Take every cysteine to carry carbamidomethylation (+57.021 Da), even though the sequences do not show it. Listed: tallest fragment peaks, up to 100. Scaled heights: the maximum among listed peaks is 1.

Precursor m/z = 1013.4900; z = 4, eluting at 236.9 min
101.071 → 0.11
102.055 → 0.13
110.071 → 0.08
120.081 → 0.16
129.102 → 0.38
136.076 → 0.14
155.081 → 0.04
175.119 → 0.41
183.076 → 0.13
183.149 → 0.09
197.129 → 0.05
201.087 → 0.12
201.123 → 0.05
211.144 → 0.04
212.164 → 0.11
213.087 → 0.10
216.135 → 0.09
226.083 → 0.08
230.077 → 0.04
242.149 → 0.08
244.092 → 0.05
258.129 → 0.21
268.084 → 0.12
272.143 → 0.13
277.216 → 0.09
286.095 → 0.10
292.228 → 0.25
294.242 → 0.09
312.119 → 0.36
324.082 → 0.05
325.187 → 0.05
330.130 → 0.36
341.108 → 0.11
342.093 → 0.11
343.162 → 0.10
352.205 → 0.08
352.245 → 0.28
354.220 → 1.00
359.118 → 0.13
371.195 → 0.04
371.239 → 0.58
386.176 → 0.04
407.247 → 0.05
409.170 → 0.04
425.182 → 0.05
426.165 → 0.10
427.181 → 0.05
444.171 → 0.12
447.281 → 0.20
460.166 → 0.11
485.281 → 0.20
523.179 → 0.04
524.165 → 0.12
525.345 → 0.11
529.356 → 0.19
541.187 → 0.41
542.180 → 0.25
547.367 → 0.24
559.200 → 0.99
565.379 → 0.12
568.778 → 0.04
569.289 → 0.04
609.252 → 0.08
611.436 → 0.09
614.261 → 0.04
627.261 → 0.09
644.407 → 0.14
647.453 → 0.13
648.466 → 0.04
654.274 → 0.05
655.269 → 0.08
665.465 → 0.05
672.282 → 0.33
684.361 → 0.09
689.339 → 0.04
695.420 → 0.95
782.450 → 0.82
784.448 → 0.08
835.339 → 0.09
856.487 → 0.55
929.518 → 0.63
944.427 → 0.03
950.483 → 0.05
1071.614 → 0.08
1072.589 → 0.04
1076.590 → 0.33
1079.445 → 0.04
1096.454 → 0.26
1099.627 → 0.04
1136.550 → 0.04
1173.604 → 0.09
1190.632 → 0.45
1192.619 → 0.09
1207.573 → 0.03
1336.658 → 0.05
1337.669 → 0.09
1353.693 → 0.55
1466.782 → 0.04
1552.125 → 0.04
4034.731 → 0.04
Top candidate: TVQSTTGHCVHMRGLPYKATEN(+0.98)DIYNFFSPLNPVR (prob. 45%) or TVQSTTGHCVHMRGLPYKATENDIYNFFSPLNPVR at M+1 (prob. 25%) or TVQ(+0.98)STTGHCVHMRGLPYKATENDIYNFFSPLNPVR (prob. 20%)
From protein: Heterogeneous nuclear ribonucleoprotein F (HNRNPF, P52597)
Organism: Homo sapiens
Neutral mass: 4049.931 Da
Assigned peaks for the leading candidate: {"101.071": "immonium Q", "102.055": "immonium E", "110.071": "immonium H", "120.081": "immonium F", "136.076": "immonium Y", "175.119": "y1", "201.123": "b2", "325.187": "int(PLN)", "371.239": "y3", "425.182": "int(YNF)", "485.281": "y4", "695.420": "y6", "782.450": "y7", "929.518": "y8", "1076.590": "y9", "1136.550": "y19-17^2+", "1173.604": "y10-17", "1190.632": "y10", "1336.658": "y11-17", "1353.693": "y11", "1466.782": "y12"}

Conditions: Sample species: Homo sapiens. Conditions of this sample: material: peripheral blood mononuclear cells; treatment: untreated control; extract: nuclear proteins; method: Q Exactive LC-MS/MS. Fragmentation technique: HCD.